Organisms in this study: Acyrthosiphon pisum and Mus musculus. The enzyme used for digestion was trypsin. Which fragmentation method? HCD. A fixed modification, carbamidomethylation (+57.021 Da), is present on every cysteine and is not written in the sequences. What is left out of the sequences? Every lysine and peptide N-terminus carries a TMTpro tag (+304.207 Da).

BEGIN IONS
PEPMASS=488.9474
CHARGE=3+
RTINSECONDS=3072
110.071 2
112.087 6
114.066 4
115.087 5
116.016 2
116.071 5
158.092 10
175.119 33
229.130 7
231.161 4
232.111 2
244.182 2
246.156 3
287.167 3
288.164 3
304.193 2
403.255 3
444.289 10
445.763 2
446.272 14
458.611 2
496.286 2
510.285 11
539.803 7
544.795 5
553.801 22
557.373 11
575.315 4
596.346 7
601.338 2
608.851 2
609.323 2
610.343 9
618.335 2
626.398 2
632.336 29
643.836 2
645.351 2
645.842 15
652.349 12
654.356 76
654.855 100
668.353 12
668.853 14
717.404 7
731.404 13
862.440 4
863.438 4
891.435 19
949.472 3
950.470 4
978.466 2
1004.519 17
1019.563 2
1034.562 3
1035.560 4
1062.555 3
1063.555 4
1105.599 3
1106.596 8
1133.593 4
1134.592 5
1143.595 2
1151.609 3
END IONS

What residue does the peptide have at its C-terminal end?
Arginine (R)

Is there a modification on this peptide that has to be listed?
No, there is none to report.

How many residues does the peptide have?
Residues: 10.

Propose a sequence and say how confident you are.
RICVGESLAR
Match confidence: 99%

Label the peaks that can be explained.
immonium R-17 = 112.09 | y1-17 = 158.09 | y1 = 175.12 | y2-17 = 229.13 | b1^2 = 231.16 | y2 = 246.16 | y5^2 = 288.16 | b5^2 = 445.76 | y4 = 446.27 | b6^2 = 510.29 | b7-18^2 = 544.80 | b7^2 = 553.80 | b2-17 = 557.37 | y5 = 575.32 | b8-18^2 = 601.34 | b8^2 = 610.34 | y6 = 632.34 | b3-17 = 717.40 | y7 = 731.40 | y8 = 891.44 | y9 = 1004.52 | b6 = 1019.56 | b7 = 1106.60